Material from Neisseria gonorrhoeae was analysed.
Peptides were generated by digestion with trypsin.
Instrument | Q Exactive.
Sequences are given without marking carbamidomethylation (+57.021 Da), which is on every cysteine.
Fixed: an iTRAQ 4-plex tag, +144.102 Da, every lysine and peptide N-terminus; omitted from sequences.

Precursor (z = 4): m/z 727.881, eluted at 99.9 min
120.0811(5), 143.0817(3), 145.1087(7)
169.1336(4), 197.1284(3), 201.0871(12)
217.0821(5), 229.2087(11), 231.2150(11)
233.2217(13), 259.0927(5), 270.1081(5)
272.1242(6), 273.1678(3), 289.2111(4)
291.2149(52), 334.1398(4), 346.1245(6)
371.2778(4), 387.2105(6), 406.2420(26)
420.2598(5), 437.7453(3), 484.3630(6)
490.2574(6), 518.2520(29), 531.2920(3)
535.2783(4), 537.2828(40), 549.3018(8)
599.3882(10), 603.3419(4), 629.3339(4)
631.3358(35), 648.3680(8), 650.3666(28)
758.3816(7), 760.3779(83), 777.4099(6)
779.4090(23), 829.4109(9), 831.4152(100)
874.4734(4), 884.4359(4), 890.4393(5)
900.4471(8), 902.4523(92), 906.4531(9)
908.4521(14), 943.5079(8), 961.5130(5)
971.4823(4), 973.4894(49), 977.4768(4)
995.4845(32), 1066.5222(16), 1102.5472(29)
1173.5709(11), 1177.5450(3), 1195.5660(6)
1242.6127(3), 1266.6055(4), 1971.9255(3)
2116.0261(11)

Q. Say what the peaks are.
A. {"291.2149": "y1 +K", "420.2598": "y2 +E", "549.3018": "y3 +E", "648.3680": "y4 +V", "777.4099": "y5 +E", "906.4531": "y6 +E", "371.2778": "b2 +IL", "484.3630": "b3 +I", "599.3882": "b4 +D", "961.5130": "b7 +QM(+15.99)S", "531.2920": "y3-18", "631.3358": "y4-17", "760.3779": "y5-17", "943.5079": "b7-18", "334.1398": "internal-FAD", "120.0811": "imm F", "145.1087": "cleaved tag"}

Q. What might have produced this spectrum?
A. ILIDQM(+15.99)SIFADLQGTPVEEVEEK (confidence 0.99)

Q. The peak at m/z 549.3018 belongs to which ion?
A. m/z 549.3018 is assigned as y3, that is, the last 3 residues (EEK), charge 1+.